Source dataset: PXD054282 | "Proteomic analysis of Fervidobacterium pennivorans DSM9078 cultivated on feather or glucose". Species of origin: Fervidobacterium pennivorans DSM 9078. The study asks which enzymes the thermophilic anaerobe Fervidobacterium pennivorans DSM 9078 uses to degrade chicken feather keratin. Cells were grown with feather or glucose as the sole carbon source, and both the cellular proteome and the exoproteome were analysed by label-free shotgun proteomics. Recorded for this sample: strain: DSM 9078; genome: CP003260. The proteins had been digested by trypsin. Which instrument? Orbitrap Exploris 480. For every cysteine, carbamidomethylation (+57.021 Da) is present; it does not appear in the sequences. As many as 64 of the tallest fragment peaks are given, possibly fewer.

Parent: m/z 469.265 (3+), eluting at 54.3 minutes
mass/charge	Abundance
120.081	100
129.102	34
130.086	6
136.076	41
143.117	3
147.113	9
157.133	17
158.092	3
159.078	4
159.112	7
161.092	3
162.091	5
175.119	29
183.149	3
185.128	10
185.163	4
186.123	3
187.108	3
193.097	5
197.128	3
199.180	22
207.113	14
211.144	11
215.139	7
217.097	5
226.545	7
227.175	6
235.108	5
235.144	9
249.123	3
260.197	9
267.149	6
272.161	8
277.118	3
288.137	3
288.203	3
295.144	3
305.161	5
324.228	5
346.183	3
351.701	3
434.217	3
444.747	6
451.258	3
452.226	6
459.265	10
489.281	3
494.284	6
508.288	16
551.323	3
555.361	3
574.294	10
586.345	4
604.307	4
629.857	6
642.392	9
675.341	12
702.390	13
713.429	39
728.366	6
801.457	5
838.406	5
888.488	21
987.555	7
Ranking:
  FSALVSVKDIGNR | 50%
  FSAIVSVKDIGNR | 50%
Precursor neutral mass: 1404.773 Da
Fragment assignments, assuming the first: {"120.081": "immonium F", "157.133": "int. AL-CO", "158.092": "y1-NH3", "159.078": "int. SA", "159.112": "int. VS-CO", "175.119": "y1", "185.128": "int. AL", "187.108": "int. VS", "207.113": "a2", "217.097": "b2-H2O", "235.108": "b2", "272.161": "int. SAL", "288.137": "b3-H2O", "346.183": "y3", "351.701": "y6++", "444.747": "y8++", "459.265": "y4", "494.284": "y9++", "574.294": "y5", "586.345": "y11++", "629.857": "y12++", "702.390": "y6", "801.457": "y7", "888.488": "y8", "987.555": "y9"}